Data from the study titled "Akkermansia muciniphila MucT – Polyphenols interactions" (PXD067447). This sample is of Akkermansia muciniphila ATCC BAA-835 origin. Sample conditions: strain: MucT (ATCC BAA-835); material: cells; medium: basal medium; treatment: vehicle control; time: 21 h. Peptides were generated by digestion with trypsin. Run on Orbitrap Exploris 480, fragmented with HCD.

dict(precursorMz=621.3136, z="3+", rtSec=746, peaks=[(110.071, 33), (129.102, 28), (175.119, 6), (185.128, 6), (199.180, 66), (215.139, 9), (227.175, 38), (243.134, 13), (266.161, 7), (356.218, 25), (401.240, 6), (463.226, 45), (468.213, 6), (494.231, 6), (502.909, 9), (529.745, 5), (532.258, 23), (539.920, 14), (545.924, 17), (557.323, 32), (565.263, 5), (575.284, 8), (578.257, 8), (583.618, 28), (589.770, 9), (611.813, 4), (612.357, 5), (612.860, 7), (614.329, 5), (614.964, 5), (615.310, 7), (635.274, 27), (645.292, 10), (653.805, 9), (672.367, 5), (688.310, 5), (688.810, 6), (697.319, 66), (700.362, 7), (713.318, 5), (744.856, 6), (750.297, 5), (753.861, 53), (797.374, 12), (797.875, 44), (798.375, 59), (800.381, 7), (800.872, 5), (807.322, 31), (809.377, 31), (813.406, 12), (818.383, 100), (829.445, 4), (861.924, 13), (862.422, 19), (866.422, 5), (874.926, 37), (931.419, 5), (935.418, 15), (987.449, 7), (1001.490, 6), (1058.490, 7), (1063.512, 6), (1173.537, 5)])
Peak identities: 175.119 y1; 199.180 a2; 215.139 int(LE-28); 227.175 b2; 243.134 int(LE); 356.218 b3; 463.226 y5; 468.213 y10^2; 502.909 y15^3; 532.258 y11^2; 545.924 y16^3; 578.257 y6; 583.618 y17^3; 589.770 y12^2; 614.329 b11^2; 615.310 precursor-18^3; 635.274 y7; 645.292 y13-17^2; 653.805 y13^2; 688.310 y14-18^2; 688.810 y14-17^2; 697.319 y14^2; 700.362 b13^2; 744.856 y15-18^2; 750.297 y8; 753.861 y15^2; 807.322 y9; 809.377 y16-18^2; 818.383 y16^2; 874.926 y17^2; 935.418 y10; 1063.512 y11
Top candidate: ILELSQDKKGDGN[Deamidated]GSSGR (prob. 99%)
PTMs: deamidation on N13 | Chemical formula: C75H128N24O31 | Calculated mass: 1860.9177 Da | Precursor mass error: +0.7 ppm | Intensity explained: 65% | Bonds covered: 14 of 17 | Protein: Uncharacterized protein (Amuc_2112, B2UPP3) | Position in protein: 948-965 | Taxon: Akkermansia muciniphila | Order taken from the database: G14-G17